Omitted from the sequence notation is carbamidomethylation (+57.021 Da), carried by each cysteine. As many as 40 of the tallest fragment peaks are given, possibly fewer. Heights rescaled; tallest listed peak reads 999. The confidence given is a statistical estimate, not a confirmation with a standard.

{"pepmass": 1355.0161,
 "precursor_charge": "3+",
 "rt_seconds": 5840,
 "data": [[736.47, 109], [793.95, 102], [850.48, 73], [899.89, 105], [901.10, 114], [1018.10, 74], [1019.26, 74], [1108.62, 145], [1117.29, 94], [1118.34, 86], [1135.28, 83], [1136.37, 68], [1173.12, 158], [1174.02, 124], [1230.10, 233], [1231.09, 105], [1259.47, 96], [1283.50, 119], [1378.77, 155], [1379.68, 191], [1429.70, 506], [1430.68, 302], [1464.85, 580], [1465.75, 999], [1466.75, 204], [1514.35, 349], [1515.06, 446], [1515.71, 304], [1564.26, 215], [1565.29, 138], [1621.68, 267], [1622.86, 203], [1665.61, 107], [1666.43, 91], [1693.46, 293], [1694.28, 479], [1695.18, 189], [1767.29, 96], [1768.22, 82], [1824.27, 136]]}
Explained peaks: y12++ at 736.47 | y13++ +D at 793.95 | y14++ +I at 850.48 | y19++ at 1108.62 | y20++ +E at 1173.12 | y25++ at 1429.70 | y26++ +A at 1464.85 | y27++ +V at 1514.35 | y28++ +V at 1564.26 | y29++ +D at 1621.68 | y31++ +GS at 1693.46 | y32++ +F at 1767.29 | y34++ +GG at 1824.27 | y35+++ +E at 1259.47 | b12 at 1135.28 | y21++ or b25-H2O++ at 1230.10 | y24++ or b15 at 1378.77 | b12 isotope at 1136.37
Top candidate: TDAEGGFGSDVVATANILETSTQVIDGRPYYFVTVLTR
Estimated probability: 90%
Precursor mass error: +1.0 ppm; Matched intensity: 44%; Bond coverage: 14 of 37; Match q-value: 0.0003; Neutral mass: 4062.026 Da

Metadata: The enzyme used for digestion was trypsin. MS/MS fragmentation: CID. Fragment m/z values are accurate only to about 0.5.